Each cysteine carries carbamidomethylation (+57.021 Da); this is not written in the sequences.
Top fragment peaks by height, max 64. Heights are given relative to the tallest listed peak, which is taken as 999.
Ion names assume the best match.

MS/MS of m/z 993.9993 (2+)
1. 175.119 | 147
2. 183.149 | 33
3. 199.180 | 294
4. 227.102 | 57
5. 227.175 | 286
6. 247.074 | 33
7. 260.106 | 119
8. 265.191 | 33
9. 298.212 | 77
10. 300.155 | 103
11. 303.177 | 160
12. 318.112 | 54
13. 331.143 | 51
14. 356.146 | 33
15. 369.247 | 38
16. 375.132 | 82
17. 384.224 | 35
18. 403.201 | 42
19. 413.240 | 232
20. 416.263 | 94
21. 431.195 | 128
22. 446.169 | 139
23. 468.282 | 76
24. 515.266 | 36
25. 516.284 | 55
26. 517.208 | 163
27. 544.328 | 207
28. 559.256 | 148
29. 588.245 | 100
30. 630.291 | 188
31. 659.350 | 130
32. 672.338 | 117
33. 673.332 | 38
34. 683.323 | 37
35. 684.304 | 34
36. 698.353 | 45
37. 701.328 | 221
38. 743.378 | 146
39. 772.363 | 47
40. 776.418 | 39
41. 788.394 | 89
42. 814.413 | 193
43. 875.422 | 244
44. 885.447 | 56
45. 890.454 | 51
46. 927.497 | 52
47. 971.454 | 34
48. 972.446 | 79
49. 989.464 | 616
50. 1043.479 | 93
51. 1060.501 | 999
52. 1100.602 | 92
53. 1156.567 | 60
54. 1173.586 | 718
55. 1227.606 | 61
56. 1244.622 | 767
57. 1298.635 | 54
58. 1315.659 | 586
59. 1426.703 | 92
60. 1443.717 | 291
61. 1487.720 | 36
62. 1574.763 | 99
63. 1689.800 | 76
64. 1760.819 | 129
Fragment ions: 175.119: y1 +R; 303.177: y2 +Q; 416.263: y3 +I; 659.350: y5 +DQ; 788.394: y6 +E; 875.422: y7 +S; 989.464: y8 +N; 1060.501: y9 +A; 1173.586: y10 +L; 1244.622: y11 +A; 1315.659: y12 +A; 1443.717: y13 +Q; 1574.763: y14 +M; 1689.800: y15 +D; 1760.819: y16 +A; 227.175: b2 +II; 298.212: b3 +A; 413.240: b4 +D; 672.338: b6 +MQ; 743.378: b7 +A; 814.413: b8 +A; 927.497: b9 +L; 971.454: y8-H2O; 972.446: y8-NH3; 1043.479: y9-NH3; 1156.567: y10-NH3; 1227.606: y11-NH3; 1298.635: y12-NH3; 1426.703: y13-NH3; 199.180: a2; 247.074: DM internal; 260.106: MQ internal; 300.155: IAD internal; 318.112: ADM internal; 331.143: MQA internal; 375.132: DMQ internal; 384.224: QAAL internal; 431.195: IADM internal; 446.169: ADMQ internal
Suggested sequence: IIADMQAALANSEDQIQR
ID confidence: 99%
Also possible: none close
Formula: C82H139N25O30S
Calculated mass: 1985.9840 Da
Precursor mass error: +0.0 ppm
Intensity explained: 80%
Source protein: Ankyrin repeat protein 1 (GL50803_0041212, A0A644EYT1)
Protein positions: 1301-1318
Organism: Giardia intestinalis
Measured neutral mass: 1985.984 Da

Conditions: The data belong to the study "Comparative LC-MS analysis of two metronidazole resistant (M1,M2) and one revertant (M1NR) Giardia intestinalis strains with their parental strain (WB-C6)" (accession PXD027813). This one is from Giardia lamblia ATCC 50803. Proteins were proteolysed with trypsin. Acquisition: HCD on Q Exactive Plus.